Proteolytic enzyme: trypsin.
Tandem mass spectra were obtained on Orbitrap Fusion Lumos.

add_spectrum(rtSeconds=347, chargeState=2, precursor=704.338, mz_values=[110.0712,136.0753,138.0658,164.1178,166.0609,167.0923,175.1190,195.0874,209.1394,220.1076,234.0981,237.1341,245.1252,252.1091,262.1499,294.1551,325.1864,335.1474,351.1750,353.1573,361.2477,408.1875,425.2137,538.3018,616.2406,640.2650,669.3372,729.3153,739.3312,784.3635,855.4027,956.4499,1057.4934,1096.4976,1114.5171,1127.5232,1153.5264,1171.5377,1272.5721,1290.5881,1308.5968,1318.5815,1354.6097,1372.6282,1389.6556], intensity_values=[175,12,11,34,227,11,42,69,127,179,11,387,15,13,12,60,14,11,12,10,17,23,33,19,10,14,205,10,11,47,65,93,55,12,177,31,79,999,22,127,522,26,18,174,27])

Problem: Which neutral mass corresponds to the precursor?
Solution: 1406.661 Da, calculated as (m/z − 1.00728) × 2.

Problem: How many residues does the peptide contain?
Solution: A total of 13 residues.

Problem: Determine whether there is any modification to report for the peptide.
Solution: None to report.

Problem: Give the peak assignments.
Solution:
  175.12 y1
  262.15 y2
  425.21 y3
  538.30 y4
  669.34 y5
  784.36 y6
  855.40 y7
  956.45 y8
  1057.49 y9
  1114.52 y10
  1171.54 y11
  1308.60 y12
  237.13 b2
  294.16 b3
  351.18 b4
  739.33 b8
  245.13 y2-NH3
  408.19 y3-NH3
  1096.50 y10-H2O
  1153.53 y11-H2O
  1290.59 y12-H2O
  209.14 a2
  167.09 internal-HG-CO
  195.09 internal-HG
  252.11 internal-HGG
  353.16 internal-HGGT
  110.07 imm. H
  136.08 imm. Y

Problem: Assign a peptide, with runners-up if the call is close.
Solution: VHGGTTADMIYSR
Confidence in the match: 99%

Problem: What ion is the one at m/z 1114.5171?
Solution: Ion: y10. m/z: 1114.5171. Corresponds to the last 10 residues (GTTADMIYSR), charge 1+.

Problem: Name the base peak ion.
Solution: That peak, m/z 1171.5377, is y11: the last 11 residues (GGTTADMIYSR), charge 1+.

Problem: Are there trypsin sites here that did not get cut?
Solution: Missed sites: 0.

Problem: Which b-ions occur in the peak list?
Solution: b2, b3, b4 and b8.